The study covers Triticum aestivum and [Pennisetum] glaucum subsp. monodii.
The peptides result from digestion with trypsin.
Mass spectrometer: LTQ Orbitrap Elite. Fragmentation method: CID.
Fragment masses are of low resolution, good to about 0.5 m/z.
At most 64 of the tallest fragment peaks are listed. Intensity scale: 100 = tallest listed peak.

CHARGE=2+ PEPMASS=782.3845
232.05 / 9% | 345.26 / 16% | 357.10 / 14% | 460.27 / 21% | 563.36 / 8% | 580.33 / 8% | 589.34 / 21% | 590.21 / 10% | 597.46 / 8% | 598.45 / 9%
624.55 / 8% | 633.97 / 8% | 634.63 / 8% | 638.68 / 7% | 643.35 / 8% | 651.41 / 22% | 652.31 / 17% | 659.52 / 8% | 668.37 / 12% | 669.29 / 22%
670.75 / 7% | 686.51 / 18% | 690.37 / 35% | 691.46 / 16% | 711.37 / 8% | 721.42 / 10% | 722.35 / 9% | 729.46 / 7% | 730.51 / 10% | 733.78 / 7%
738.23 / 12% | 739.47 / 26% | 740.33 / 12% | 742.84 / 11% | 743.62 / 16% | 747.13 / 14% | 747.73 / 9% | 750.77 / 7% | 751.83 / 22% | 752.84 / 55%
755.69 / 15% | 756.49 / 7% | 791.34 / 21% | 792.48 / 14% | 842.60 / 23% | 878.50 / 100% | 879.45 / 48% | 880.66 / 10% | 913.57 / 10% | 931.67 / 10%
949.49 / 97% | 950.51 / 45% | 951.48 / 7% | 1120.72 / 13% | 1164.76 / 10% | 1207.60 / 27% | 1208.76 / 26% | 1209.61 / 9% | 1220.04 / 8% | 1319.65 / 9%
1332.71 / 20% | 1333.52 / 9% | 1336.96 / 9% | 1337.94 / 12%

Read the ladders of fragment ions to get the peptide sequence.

Given a precursor m/z of 782.3845 and a charge of 2+, the neutral mass equals 1562.754 Da.

Stepping through the y ions from the C-terminus, beginning from water plus a proton (19.018):
y2 232.05: +213.03 = possibly G + R, or N + V
y3 345.26: +113.21 = L/I
y4 460.27: +115.01 = D
y5 589.34: +129.07 = E
y6 690.37: +101.03 = T
y7 791.34: +100.97 = T
y8 878.50: +87.16 = S
y9 949.49: +70.99 = A
y 1120.72: +171.23 = possibly G + N
y 1207.60: +86.88 = S
The gap from the last y ion to the whole peptide (MH+) is 356.16, which corresponds to a stretch of undetermined residues

In the b series, reading runs from the N-terminus and begins at a proton (1.007):
b 357.10: +356.09 = a stretch of undetermined residues
b 1332.71: +975.61 = a stretch of undetermined residues
MH+ less water exceeds the last b ion by 213.04, corresponding to possibly G + R, or N + V

Reading, N- to C-terminus: [356.09]S[171.23]ASTTEDL[213.03] (unresolved stretches are given as masses). Leu and Ile weigh the same, so both are written L.

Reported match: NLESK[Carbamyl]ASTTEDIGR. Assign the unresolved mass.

356.09: NLE, 356.170 by calculation
171.23: K[Carbamyl], 171.101 by calculation
213.03: GR, 213.123 by calculation
Its calculated mass is 1562.754 Da, and the precursor gives 1562.754.

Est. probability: 0.90
Ions assigned:
y_2	232.05
y_3	345.26
b_3	357.10
y_4	460.27
y_5	589.34
y_5 isotope	590.21
b_5-H2O	597.46
b_5-NH3	598.45
b_6-H2O	668.37
b_6-NH3	669.29
b_6 or b_13-H2O²⁺	686.51
y_6	690.37
y_6 isotope	691.46
y_7	791.34
y_7 isotope	792.48
y_8	878.50
y_8 isotope	879.45
y_9	949.49
y_9 isotope	950.51
y_10	1120.72
y_11	1207.60
y_11 isotope	1208.76
y_12-NH3	1319.65
b_12	1332.71
b_12 isotope	1333.52